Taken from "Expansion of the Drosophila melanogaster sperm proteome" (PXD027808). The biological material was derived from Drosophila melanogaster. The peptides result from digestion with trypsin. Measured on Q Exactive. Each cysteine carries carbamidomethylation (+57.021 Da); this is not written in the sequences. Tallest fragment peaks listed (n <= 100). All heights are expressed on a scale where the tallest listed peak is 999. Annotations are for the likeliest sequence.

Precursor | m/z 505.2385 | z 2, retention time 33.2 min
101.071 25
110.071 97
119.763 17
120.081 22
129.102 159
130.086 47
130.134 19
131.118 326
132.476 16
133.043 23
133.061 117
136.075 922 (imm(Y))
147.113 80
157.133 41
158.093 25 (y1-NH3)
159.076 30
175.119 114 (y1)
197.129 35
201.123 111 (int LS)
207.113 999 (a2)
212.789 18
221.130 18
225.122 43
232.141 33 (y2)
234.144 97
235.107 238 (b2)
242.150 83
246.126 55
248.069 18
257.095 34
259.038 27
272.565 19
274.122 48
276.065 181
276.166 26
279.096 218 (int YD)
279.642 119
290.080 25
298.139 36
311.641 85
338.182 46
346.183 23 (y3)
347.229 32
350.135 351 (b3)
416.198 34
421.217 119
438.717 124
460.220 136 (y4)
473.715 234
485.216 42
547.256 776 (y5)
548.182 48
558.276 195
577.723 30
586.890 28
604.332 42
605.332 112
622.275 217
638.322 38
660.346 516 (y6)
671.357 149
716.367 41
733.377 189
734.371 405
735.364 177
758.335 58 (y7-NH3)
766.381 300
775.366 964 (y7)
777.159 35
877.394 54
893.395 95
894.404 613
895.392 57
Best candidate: AYDLSNNGR (99%)
Mods: none | Molecular formula: C41H64N14O16 | Calculated mass: 1008.4625 Da | Bonds covered: 7 of 8 | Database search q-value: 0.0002 | Taxon: Drosophila melanogaster | Precursor neutral mass: 1008.462 Da | Residues whose order the peaks leave open: A1-Y2
Likely also present: DCLHM[Oxidation]YR, charge 2, m/z 505.71; its peaks: b2 276.065, y2 338.182, y3 485.216, y4 622.275, y5 735.364, y6 895.392